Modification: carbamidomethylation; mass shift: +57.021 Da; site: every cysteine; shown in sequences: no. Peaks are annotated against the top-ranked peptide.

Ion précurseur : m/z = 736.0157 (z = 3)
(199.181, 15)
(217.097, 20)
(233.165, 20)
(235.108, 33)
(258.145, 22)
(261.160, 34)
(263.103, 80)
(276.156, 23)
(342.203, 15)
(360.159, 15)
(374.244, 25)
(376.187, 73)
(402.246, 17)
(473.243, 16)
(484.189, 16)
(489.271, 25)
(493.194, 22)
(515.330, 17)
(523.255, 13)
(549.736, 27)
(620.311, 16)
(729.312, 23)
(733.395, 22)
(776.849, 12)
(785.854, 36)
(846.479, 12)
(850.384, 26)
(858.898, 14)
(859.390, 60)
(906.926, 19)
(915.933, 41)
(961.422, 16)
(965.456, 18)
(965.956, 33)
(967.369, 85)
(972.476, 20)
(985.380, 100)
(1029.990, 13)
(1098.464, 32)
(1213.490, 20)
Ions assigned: 233.165 [internal-LF-CO] | 235.108 [a_2] | 258.145 [y_2-H2O] | 261.160 [internal-LF] | 263.103 [b_2] | 276.156 [y_2] | 342.203 [internal-DIL] | 360.159 [internal-MLD] | 374.244 [internal-ILF] | 376.187 [b_3] | 473.243 [internal-LMLD] | 484.189 [y_8-H2O 2+] | 489.271 [b_4] | 493.194 [y_8 2+] | 549.736 [y_9 2+] | 729.312 [y_12 2+] | 776.849 [y_13-H2O 2+] | 785.854 [y_13 2+] | 850.384 [y_14-H2O 2+] | 859.390 [y_14 2+] | 906.926 [y_15-H2O 2+] | 915.933 [y_15 2+] | 967.369 [y_8-H2O] | 972.476 [y_16 2+] | 985.380 [y_8] | 1029.990 [y_17 2+] | 1098.464 [y_9] | 1213.490 [y_10]
Sequence: FDILFLMLDIPSRDDDEK, carrying an aluminium ion in place of three protons (+23.958 Da) at an undetermined site (prob. 90%)
Organism: Saccharomyces cerevisiae; Observed mass: 2205.025 Da

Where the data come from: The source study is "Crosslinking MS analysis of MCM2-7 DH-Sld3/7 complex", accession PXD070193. Sample species: Saccharomyces cerevisiae. Cleaved with trypsin. Instrument: Orbitrap Fusion Lumos.